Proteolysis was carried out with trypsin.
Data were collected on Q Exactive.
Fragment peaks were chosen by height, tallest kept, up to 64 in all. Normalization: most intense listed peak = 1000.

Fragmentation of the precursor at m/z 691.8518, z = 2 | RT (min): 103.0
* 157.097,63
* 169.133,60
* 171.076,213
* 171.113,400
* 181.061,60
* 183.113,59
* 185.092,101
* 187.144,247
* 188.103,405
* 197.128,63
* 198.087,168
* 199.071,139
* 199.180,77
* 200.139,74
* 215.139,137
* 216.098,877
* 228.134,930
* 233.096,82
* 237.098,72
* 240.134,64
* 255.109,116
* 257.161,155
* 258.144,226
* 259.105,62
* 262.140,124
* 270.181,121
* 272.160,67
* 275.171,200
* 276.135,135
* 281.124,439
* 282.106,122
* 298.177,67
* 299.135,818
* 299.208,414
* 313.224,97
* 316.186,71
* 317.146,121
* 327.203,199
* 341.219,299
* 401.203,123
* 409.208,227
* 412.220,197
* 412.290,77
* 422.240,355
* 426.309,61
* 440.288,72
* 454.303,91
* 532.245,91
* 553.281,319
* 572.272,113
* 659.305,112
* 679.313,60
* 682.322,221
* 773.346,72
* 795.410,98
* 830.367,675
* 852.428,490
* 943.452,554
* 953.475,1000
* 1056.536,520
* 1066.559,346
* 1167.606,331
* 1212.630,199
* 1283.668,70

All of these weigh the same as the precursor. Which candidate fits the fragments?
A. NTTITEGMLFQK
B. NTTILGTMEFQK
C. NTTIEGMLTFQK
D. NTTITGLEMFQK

D.

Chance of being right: 99%
Identified fragments: [(275.171, "y2"), (422.240, "y3"), (553.281, "y4"), (682.322, "y5"), (795.410, "y6"), (852.428, "y7"), (953.475, "y8"), (1066.559, "y9"), (1167.606, "y10"), (216.098, "b2"), (317.146, "b3"), (257.161, "y2-H2O"), (258.144, "y2-NH3"), (198.087, "b2-H2O"), (199.071, "b2-NH3"), (299.135, "b3-H2O"), (412.220, "b4-H2O"), (943.452, "b9-H2O"), (188.103, "a2"), (171.113, "int. GL"), (187.144, "int. TI-CO"), (197.128, "int. TI-H2O"), (215.139, "int. TI"), (272.160, "int. ITG"), (276.135, "int. FQ"), (298.177, "int. TTI-H2O"), (316.186, "int. TTI"), (401.203, "int. TGLE")]